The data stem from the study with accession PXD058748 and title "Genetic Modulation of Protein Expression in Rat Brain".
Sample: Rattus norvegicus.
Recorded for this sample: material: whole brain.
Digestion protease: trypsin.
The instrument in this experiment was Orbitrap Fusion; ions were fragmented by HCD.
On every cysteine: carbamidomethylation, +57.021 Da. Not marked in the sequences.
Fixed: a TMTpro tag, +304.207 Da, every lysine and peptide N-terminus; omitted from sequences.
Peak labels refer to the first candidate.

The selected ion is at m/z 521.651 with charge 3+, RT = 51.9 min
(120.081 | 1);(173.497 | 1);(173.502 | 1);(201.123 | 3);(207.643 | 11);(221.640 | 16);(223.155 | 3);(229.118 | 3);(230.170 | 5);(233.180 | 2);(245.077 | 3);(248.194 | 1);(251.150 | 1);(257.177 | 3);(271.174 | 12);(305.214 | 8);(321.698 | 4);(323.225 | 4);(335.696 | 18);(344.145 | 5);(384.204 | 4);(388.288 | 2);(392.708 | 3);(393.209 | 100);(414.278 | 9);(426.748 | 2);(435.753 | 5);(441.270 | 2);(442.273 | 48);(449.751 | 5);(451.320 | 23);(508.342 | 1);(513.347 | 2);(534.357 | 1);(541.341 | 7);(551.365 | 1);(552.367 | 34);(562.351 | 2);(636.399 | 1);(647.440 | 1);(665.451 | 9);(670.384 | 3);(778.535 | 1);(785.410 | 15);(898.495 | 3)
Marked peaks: VE-CO internal 201.123 | b1++ 221.640 | VE internal 229.118 | ED internal 245.077 | b2++ 271.174 | intact tag 305.214 | b3++ 335.696 | VED internal 344.145 | b4-H2O++ 384.204 | b4++ 393.209 | a1 414.278 | b1 442.273 | b5++ 449.751 | y1 451.320 | a2 513.347 | y2-H2O 534.357 | b2 541.341 | y2 552.367 | y3-H2O 647.440 | y3 665.451 | b3 670.384 | y4 778.535 | b4 785.410 | b5 898.495
Best match: HVEDLLTK
Est. probability: 99%
Modified residues: only the fixed ones; Theoretical neutral mass: 1561.9325 Da; Intensity explained: 85%; Bonds covered: 7 of 7; Protein's organism: Rattus norvegicus; Precursor neutral mass: 1561.931 Da